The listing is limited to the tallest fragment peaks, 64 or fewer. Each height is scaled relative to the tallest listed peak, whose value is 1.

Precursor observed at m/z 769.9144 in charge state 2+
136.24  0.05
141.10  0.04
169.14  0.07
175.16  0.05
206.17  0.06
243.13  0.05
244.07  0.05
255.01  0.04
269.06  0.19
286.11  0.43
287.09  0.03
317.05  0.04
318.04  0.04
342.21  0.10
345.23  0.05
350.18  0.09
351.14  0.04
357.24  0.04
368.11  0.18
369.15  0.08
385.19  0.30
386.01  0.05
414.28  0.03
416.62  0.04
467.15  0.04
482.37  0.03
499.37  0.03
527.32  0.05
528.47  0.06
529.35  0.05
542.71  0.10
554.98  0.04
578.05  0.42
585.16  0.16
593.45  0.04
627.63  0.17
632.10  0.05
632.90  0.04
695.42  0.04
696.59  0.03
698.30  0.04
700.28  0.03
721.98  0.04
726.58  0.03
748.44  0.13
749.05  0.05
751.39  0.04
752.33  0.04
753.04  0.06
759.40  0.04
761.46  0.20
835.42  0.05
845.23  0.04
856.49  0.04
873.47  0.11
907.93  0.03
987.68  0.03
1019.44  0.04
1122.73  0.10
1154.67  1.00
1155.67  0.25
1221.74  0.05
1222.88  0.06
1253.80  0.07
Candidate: (+43.01)-NKVPALNAC(+57.02)PQKR - 0.80; else NK(+43.01)VPALNAC(+57.02)PQKR - 0.05
Protein: Small ribosomal subunit protein uS12 (rpsL, A9W4P6); Protein's organism: Methylorubrum extorquens; Precursor neutral mass: 1537.814 Da
Identified fragments, assuming the first: y10 at 1154.67, b2 at 286.11, y10^2 at 578.05, b3 at 385.19, y10 iso1 at 1155.67, b2-NH3 at 269.06, b3-NH3 at 368.11, y11^2 at 627.63, y7 at 873.47, y11 at 1253.80, y4 at 528.47, b3 iso1 at 386.01, y1 at 175.16, y7-NH3 at 856.49, a3 at 357.24, y6 at 759.40, b4 at 482.37, y3-NH3 at 414.28

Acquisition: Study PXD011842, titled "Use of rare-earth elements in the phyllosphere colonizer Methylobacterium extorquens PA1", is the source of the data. The material is from Methylorubrum extorquens PA1. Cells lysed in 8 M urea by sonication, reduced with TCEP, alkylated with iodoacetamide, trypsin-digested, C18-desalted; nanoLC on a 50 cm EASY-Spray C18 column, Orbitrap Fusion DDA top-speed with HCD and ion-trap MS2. Sample details: strain: PA1; material: bacterial cells. The digest was prepared with trypsin. Instrument: Orbitrap Fusion, HCD. MS2 resolution: low (0.5 m/z tolerance).